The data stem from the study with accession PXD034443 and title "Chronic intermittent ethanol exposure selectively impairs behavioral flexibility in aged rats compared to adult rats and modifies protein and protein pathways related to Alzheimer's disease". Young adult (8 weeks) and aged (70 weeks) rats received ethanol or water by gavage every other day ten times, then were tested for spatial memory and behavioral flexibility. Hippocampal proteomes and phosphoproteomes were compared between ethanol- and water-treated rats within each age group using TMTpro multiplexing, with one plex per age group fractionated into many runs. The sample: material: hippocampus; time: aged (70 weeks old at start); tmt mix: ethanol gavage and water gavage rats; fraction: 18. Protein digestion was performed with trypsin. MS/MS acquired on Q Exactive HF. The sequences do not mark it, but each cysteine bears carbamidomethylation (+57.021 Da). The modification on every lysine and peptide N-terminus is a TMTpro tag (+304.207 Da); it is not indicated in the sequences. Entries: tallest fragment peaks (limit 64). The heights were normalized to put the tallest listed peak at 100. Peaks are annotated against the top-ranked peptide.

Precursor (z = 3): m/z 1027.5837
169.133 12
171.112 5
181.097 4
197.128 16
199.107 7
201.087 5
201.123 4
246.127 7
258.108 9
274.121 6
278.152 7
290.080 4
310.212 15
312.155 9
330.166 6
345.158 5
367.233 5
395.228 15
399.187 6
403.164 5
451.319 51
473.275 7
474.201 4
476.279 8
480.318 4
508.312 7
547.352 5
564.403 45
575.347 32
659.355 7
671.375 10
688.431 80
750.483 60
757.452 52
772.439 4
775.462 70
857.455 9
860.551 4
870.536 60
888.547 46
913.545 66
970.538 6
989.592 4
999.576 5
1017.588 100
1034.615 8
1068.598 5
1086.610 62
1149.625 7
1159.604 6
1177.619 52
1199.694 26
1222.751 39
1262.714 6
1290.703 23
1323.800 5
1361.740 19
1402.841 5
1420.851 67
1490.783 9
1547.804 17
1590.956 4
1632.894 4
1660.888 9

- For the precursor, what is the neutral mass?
  3079.729 Da [(m/z − 1.00728) × 3].

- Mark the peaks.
  b7 1017.588; b4 688.431; b5 775.462; y9 1420.851; y4 913.545; b6-H2O 870.536; y3 750.483; b8 1177.619; b5-H2O 757.452; y1 451.319; b6 888.547; y2 564.403; y7 1222.751; b3 575.347; b9 1290.703; b10 1361.740; b12 1547.804; internal PV 197.128; internal PVI 310.212; internal PTPV 395.228; internal PV-CO 169.133; internal PTPVIY 671.375; b11 1490.783; b13 1660.888; internal AEG 258.108; internal SLE-H2O 312.155; b2 476.279; internal PVIY 473.275; internal PT 199.107; internal PVIYW 659.355; internal PTPVI 508.312; a8 1149.625; internal CI-CO 246.127; a9 1262.714; internal CI 274.121; b8-H2O 1159.604; internal SLE 330.166; y3-NH3(2+) 367.233; internal LEC 403.164; a3 547.352; b7-H2O 999.576; y9-H2O 1402.841; internal AE 201.087; internal GL 171.112; internal CIA 345.158; y8 1323.800; internal EC 290.080; y11 1590.956; internal LS 201.123; a13 1632.894; internal PT-H2O 181.097; a6 860.551; internal PVIYWI 772.439; internal ECIA 474.201; a7 989.592

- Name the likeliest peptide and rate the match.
  GNVLSLECIAEGLPTPVIYWIK (confidence 0.99)

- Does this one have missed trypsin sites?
  No site was missed.

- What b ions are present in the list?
  b2, b3, b4, b5, b6, b7, b8, b9, b10, b11, b12 and b13.

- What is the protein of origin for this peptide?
  Neuronal cell adhesion molecule (Nrcam, P97686), residues 285 to 306; the same sequence is also encoded elsewhere (other genes: 4).